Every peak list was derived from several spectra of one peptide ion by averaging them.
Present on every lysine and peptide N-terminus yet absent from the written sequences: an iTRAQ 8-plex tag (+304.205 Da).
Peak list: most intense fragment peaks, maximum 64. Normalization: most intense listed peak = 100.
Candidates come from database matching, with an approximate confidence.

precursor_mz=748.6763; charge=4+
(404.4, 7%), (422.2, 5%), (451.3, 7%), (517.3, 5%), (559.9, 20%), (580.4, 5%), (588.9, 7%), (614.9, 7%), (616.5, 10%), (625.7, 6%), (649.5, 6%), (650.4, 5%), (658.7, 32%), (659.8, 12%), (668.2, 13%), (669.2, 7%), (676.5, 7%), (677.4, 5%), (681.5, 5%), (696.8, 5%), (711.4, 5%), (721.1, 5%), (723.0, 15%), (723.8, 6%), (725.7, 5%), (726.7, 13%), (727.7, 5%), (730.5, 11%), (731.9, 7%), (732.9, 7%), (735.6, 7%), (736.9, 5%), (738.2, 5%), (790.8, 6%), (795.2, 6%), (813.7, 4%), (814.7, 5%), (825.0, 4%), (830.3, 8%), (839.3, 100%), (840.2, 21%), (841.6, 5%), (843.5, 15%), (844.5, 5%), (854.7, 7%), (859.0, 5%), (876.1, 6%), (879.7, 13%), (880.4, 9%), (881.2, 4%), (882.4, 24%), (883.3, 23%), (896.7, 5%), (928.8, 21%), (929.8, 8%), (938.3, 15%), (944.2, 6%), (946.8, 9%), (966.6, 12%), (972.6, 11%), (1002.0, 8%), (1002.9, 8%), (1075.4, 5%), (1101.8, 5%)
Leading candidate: VLVNIEQQSPDIAQGVHGHLTK
How sure: high, 99%
Mods: only the fixed ones; Explained intensity: 40%; Stretches of unproven order: P10-D11, I12-T21
Labelled peaks:
- 451.3: y1
- 732.9: y11(2+)
- 839.3: y13(2+)
- 559.9: y13(3+)
- 882.4: y14(2+)
- 946.8: y15(2+)
- 404.4: b1
- 517.3: b2
- 616.5: b3
- 730.5: b4
- 843.5: b5
- 972.6: b6
- 658.7: b9(2+)
- 844.5: b5 13C

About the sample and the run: Sample: Arabidopsis thaliana. MS/MS fragmentation: CID. Fragments were measured at unit resolution, so match them within 0.5 m/z.